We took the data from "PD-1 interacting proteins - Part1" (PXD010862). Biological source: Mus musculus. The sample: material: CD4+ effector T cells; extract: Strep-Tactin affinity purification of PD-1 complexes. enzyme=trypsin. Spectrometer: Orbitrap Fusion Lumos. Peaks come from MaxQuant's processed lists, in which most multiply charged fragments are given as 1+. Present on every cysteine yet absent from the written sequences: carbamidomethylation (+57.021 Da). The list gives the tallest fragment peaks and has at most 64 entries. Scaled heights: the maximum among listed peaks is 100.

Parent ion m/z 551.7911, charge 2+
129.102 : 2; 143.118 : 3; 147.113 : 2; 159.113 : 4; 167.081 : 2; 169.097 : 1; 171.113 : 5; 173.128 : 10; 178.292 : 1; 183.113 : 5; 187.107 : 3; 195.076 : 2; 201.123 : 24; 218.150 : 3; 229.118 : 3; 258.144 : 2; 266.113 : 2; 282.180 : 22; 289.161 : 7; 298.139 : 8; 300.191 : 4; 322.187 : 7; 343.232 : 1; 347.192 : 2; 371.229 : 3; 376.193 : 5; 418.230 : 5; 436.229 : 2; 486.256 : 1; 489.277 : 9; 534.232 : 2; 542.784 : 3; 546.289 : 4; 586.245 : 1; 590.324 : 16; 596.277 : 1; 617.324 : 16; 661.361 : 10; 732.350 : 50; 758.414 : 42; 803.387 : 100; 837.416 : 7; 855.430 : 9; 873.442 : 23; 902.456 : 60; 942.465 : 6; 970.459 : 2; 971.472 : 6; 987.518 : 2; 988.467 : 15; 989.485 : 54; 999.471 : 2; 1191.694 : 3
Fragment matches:
- 147.113: y1 +K
- 218.150: y2 +A
- 347.192: y3 +E
- 418.230: y4 +A
- 546.289: y5 +Q
- 617.324: y6 +A
- 732.350: y7 +D
- 803.387: y8 +A
- 902.456: y9 +V
- 989.485: y10 +S
- 201.123: b2 +LS
- 300.191: b3 +V
- 371.229: b4 +A
- 486.256: b5 +D
- 129.102: y1-H2O
- 971.472: y10-H2O
- 183.113: b2-H2O
- 282.180: b3-H2O
- 173.128: a2
- 343.232: a4
- 542.784: parent-H2O++
- 143.118: VA-CO internal
- 159.113: SV-CO internal
- 169.097: SV-H2O internal
- 171.113: VA internal
- 187.107: SV internal
- 258.144: SVA internal
First choice: LSVADAQAEAK - 99%
PTMs: none; Molecular formula: C46H79N13O18; Mass error: +0.9 ppm; Share of listed intensity explained: 67%; Bonds covered: 10 of 10; Protein's organism: Mus musculus; Stretches of unproven order: none